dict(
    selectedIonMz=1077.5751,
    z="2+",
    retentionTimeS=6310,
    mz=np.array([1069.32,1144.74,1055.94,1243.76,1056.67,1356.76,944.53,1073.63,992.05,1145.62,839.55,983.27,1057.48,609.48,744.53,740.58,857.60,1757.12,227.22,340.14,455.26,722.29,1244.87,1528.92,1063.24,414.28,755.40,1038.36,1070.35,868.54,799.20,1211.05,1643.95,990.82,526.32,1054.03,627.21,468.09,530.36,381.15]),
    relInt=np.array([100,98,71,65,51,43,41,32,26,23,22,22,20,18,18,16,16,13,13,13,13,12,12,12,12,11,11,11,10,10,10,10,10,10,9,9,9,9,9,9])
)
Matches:
  (carb)-KPEIDATLVAESIAQQLER | 0.75
  K(carb)PEIDATLVAESIAQQLER | 0.15
Organism: Methylorubrum extorquens
Assigned peaks for the leading candidate: 744.53 = y6+, 857.60 = y7+, 944.53 = y8+, 1073.63 = y9+, 1144.74 = y10+, 1243.76 = y11+, 1356.76 = y12+, 1528.92 = y14+, 1643.95 = y15+, 1757.12 = y16+, 992.05 = y18++, 990.82 = b18++, 839.55 = y7-H2O+, 1056.67 = y9-NH3+, 983.27 = y18-H2O++, 381.15 = b3-NH3+, 609.48 = b5-NH3+, 1057.48 = y9-NH3+ iso1, 1145.62 = y10+ iso1, 1244.87 = y11+ iso1

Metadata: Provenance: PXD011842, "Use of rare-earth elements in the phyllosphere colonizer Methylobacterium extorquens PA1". The analysed material came from Methylorubrum extorquens PA1. Sample conditions: strain: PA1; material: bacterial cells. Cleavage enzyme: trypsin. Instrument: Orbitrap Fusion, HCD. Fragment masses are of low resolution, good to about 0.5 m/z.